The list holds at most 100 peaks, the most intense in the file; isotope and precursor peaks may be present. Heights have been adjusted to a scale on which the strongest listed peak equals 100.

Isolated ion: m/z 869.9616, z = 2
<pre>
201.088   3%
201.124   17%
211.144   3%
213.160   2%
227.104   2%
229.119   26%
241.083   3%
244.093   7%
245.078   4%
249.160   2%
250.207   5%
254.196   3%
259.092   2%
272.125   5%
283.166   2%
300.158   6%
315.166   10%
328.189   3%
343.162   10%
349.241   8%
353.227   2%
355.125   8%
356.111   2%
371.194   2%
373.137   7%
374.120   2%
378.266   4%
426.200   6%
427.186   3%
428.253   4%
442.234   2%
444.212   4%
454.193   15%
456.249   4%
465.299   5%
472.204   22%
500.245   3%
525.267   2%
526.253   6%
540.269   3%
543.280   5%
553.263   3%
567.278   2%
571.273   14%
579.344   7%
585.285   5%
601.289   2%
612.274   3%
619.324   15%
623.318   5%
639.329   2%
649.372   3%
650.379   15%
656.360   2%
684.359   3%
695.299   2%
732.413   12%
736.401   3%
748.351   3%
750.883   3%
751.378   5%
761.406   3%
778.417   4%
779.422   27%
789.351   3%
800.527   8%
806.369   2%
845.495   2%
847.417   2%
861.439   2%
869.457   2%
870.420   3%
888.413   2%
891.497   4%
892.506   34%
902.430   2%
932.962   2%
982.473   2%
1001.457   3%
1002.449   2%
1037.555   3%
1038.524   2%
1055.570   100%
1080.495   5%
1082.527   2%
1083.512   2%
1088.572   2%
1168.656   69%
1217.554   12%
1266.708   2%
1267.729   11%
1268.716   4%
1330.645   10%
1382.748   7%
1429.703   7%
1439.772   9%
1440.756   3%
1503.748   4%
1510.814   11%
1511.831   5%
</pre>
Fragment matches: 250.21 = y2 +VK(+4.03); 378.27 = y4 +GA; 465.30 = y5 +S; 579.34 = y6 +N; 650.38 = y7 +A; 779.42 = y8 +E; 892.51 = y9 +I; 1055.57 = y10 +Y; 1168.66 = y11 +I; 1267.73 = y12 +V; 1382.75 = y13 +D; 1439.77 = y14 +G; 1510.81 = y15 +A; 229.12 = b2 +VE; 300.16 = b3 +A; 472.20 = b5 +GD; 571.27 = b6 +V; 684.36 = b7 +I; 847.42 = b8 +Y; 761.41 = y8-H2O; 1037.56 = y10-H2O; 454.19 = b5-H2O; 553.26 = b6-H2O; 201.12 = a2; 444.21 = a5; 543.28 = a6; 656.36 = a7; 201.09 = EA internal; 213.16 = VI internal; 244.09 = AGD internal; 272.13 = GDV internal; 315.17 = SGAV internal; 328.19 = DVI internal; 343.16 = AGDV internal; 373.14 = EAGD internal; 1511.83 = y15 13C
Best candidate: VEAGDVIYIEANSGAVK(+4.03)
ID confidence: 99%
Mods: a SILAC label on K17
Calculated monoisotopic mass: 1737.9087 Da
Error: -0.0 ppm
Bond coverage: 13 of 16
Source protein: RuvB-like 1 (RUVBL1, Q9Y265)

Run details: The sample derives from Homo sapiens. The protein sample was treated with trypsin for digestion. Spectra from Q Exactive HF-X. Where isotope peaks gave a fragment's charge, it was converted to its singly charged m/z.